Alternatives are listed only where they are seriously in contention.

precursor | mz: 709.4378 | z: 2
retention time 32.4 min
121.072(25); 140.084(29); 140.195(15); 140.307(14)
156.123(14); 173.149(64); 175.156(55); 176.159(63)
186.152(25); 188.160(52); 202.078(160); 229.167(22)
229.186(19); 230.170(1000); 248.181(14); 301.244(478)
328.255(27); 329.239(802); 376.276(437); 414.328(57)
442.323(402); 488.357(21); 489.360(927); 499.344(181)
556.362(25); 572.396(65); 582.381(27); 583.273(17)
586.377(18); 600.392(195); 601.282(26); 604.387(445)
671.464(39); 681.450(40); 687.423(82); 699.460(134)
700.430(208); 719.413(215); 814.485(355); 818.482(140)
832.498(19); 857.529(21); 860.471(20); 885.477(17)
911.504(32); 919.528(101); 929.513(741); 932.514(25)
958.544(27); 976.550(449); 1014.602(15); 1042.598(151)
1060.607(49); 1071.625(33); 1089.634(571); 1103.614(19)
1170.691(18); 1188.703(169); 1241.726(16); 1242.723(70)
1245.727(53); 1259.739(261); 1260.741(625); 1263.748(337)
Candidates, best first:
  [TMT6plex]-VLGTVDDIK[TMT6plex] - 0.99
Molecular formula: C58[13C]8H114N12[15N]2O19; Error: +1.2 ppm; Explained intensity: 77%; Measured neutral mass: 1416.861 Da
Fragment matches: intact tag at 230.170; a1 at 301.244; b1 at 329.239; y1 at 376.276; a2 at 414.328; b2 at 442.323; y2 at 489.360; b3 at 499.344; a4 at 572.396; b4-H2O at 582.381; y3-H2O at 586.377; b4 at 600.392; y3 at 604.387; a5 at 671.464; b5-H2O at 681.450; b5 at 699.460; parent-H2O++ at 700.430; y4 at 719.413; b6 at 814.485; y5 at 818.482; b7-H2O at 911.504; y6 at 919.528; b7 at 929.513; y7-H2O at 958.544; y7 at 976.550; a8 at 1014.602; b8 at 1042.598; y8-H2O at 1071.625; y8 at 1089.634

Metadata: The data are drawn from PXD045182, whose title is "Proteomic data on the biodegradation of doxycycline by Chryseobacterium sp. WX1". Material from Chryseobacterium sp. P567 was analysed. Experimental condition: strain: WX1; material: cells; time: 24 h; medium: doxycycline degradation medium. Digestion: trypsin. Note that the data were acquired on Orbitrap Exploris 480 with HCD fragmentation.